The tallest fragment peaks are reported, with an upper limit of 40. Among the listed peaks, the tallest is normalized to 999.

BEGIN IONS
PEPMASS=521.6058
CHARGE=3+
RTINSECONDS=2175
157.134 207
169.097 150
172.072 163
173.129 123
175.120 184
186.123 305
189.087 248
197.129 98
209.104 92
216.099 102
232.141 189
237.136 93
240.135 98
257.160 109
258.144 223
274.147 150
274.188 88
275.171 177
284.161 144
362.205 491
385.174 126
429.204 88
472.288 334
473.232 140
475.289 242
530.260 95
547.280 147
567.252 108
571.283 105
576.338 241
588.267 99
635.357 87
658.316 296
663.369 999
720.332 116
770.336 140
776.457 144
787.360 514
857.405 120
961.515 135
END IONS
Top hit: (+57.02)-SEKAGQEISTISQK (45%); else SEK(+57.02)AGQEISTISQK (30%)
Too few site-determining ions to place the modification firmly.
Fragment matches under the best match: y6 = 663.369 | b7 = 787.360 | y3 = 362.205 | b6 = 658.316 | internal ST = 189.087 | y4 = 475.289 | y5 = 576.338 | y2-17 = 258.144 | y2 = 275.171 | y7 = 776.457 | b7-17 = 770.336 | b4 = 473.232 | b3-17 = 385.174 | y2-18 = 257.160 | internal SQ = 216.099 | b5 = 530.260

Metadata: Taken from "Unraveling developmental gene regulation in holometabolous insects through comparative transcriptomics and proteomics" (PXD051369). Organism of origin: Bombyx mori. Sample details: material: whole animal; time: egg, freshly laid (white); stage: egg. The proteins had been digested by trypsin. Peptides were fragmented with HCD and the spectra were recorded on Orbitrap Exploris 480.